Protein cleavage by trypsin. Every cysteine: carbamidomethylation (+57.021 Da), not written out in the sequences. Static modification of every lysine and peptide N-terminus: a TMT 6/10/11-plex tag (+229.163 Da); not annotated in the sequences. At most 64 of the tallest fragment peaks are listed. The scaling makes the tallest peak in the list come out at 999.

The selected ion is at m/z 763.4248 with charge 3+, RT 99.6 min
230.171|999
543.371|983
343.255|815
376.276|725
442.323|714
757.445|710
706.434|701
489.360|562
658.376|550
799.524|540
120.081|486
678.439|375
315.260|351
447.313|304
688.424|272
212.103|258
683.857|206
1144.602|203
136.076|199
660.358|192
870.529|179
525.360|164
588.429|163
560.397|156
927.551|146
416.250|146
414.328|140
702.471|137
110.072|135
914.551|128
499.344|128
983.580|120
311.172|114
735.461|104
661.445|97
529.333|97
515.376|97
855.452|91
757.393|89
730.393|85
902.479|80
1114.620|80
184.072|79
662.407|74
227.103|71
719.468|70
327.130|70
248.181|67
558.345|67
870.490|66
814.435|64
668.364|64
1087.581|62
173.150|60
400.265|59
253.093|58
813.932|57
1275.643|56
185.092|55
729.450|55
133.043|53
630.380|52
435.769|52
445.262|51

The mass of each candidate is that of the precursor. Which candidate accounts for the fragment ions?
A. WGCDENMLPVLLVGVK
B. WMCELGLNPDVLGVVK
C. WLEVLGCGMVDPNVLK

Best fit: C

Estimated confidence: almost certain
Peaks accounted for:
133.043  C(cam) immonium
230.171  cleaved tag
311.172  internal-PNV
327.130  internal-DPN
376.276  y1+
400.265  y5++
416.250  b1+
489.360  y2+
529.333  b2+
588.429  y3+
630.380  a3+
658.376  b3+
702.471  y4+
729.450  a4+
757.445  b4+
799.524  y5+
870.529  b5+
914.551  y6+
927.551  b6+
1087.581  b7+
1144.602  b8+
1275.643  b9+
Probable second peptide in the scan: ELGMPIIMHDFLTAGFTANTTLAK/4 at m/z 763.42, with y2+ 447.313, y3+ 560.397, b4+ 660.358, y4+ 661.445, b6+ 870.490, b7+ 983.580, b8+ 1114.620